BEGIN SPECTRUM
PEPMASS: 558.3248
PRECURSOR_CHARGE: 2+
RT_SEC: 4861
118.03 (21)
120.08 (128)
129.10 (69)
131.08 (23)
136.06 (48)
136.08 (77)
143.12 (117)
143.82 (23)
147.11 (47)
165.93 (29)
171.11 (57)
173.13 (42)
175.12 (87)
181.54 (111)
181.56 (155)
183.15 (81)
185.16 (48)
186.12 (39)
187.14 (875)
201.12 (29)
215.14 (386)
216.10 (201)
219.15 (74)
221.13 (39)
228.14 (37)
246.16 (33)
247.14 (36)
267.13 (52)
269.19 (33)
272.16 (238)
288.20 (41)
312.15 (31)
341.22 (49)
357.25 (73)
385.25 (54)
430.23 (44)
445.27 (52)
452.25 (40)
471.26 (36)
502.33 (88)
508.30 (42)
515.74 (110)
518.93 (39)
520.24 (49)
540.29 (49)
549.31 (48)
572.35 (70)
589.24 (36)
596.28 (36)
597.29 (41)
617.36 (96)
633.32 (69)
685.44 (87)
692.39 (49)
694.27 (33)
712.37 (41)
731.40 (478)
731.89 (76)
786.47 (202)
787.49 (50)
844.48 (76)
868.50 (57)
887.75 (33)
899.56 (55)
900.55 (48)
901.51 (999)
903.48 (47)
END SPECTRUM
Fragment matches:
| m/z | ion |
|---|---|
| 143.12 | LG-28 internal |
| 171.11 | LG internal |
| 175.12 | y1 |
| 187.14 | a2 |
| 215.14 | b2 |
| 228.14 | IN internal |
| 272.16 | b3 |
| 288.20 | y2 |
| 357.25 | a4 |
| 385.25 | b4 |
| 502.33 | y4 |
| 549.31 | prec-18(2+) |
| 597.29 | b6-17 |
| 617.36 | y5 |
| 731.40 | y6 |
| 844.48 | y7 |
| 901.51 | y8 |
Ranking:
#1 TLGINDTLIR: confident
Modified residues: none
Calculated mass: 1114.6346 Da
Explained intensity: 56%
Cleavages seen: 7 of 9
Organism: Mus musculus
Observed mass: 1114.635 Da
Order not fixed by the main ion series: T1-L2, T7-L8

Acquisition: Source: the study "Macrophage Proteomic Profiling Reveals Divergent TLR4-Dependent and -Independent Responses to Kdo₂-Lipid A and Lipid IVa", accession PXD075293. The sample analysed here came from Mus musculus. Cleavage enzyme: trypsin. Setup: LTQ Orbitrap Elite, HCD.